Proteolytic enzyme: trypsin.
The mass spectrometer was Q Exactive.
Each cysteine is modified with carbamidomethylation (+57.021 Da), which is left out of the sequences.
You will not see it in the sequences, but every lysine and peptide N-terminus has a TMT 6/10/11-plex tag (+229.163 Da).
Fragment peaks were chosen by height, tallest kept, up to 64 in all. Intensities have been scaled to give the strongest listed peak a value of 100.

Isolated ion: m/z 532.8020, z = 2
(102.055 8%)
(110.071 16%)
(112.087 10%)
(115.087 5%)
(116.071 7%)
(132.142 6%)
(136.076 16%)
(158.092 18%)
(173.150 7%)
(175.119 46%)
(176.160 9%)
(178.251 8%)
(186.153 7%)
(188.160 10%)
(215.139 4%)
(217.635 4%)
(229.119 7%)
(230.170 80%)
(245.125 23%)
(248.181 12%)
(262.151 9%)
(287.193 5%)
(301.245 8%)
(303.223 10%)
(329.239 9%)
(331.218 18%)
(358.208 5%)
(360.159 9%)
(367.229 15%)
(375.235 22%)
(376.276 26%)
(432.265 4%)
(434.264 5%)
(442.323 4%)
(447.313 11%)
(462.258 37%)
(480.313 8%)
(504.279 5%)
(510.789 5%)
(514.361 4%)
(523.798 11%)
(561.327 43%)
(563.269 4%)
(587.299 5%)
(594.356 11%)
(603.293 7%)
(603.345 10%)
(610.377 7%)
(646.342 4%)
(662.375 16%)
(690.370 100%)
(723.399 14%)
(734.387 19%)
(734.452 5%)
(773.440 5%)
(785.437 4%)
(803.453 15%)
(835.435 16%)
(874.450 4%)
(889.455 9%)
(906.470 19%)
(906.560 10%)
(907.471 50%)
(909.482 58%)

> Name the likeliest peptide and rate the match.
#1 TMVEISR (0.99)

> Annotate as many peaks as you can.
- 102.055: immonium E
- 112.087: immonium R-NH3
- 158.092: y1-NH3
- 175.119: y1
- 229.119: int(VE)
- 230.170: whole tag
- 245.125: y2-NH3
- 262.151: y2
- 303.223: a1
- 331.218: b1
- 358.208: y3-NH3
- 360.159: int(MVE)
- 375.235: y3
- 434.264: a2
- 462.258: b2
- 504.279: y4
- 523.798: precursor-H2O^2
- 561.327: b3
- 603.345: y5
- 662.375: a4
- 690.370: b4
- 734.387: y6
- 785.437: b5-H2O
- 803.453: b5

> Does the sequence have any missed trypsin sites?
None present.

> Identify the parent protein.
Tetratricopeptide repeat protein 38 (TTC38, Q5R3I4), residues 95 to 101.

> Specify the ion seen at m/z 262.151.
It is y2 at m/z 262.151: the last 2 residues (SR), charge 1+.

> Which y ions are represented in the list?
y1, y2, y3, y4, y5 and y6.